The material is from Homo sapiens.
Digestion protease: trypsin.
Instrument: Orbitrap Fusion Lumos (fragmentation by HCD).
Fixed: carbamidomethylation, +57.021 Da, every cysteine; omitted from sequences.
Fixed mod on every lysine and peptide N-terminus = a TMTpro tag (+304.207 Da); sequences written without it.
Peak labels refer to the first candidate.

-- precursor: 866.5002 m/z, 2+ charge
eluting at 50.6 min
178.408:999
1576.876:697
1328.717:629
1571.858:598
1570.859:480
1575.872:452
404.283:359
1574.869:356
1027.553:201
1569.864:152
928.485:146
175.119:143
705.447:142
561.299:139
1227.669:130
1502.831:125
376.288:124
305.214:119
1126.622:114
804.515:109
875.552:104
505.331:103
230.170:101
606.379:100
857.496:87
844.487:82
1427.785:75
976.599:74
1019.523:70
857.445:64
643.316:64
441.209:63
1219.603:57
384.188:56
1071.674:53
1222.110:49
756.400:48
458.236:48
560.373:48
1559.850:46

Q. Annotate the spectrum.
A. 175.12 y1 +R, 458.24 y4 +GPE, 643.32 y6 +GQ, 756.40 y7 +L, 857.45 y8 +T, 928.49 y9 +A, 1027.55 y10 +V, 1126.62 y11 +V, 1227.67 y12 +T, 1328.72 y13 +T, 404.28 b1 +V, 505.33 b2 +T, 606.38 b3 +T, 705.45 b4 +V, 804.52 b5 +V, 875.55 b6 +A, 976.60 b7 +T, 384.19 y3-NH3, 441.21 y4-NH3, 1071.67 b8-H2O, 376.29 a1, 857.50 p-H2O++, 305.21 whole tag

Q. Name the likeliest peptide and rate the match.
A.
* VTTVVATLGQGPER	99%

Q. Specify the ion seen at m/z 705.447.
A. m/z 705.447 is labelled b4, which refers to the first 4 residues (VTTV), charge 1+.

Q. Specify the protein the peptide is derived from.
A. Glycogen synthase kinase-3 alpha (GSK3A, P49840), residues 100 to 113.

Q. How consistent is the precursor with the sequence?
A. The theoretical value, m/z 866.4998, yields a relative error of +0.4 ppm.

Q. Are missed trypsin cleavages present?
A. None were missed.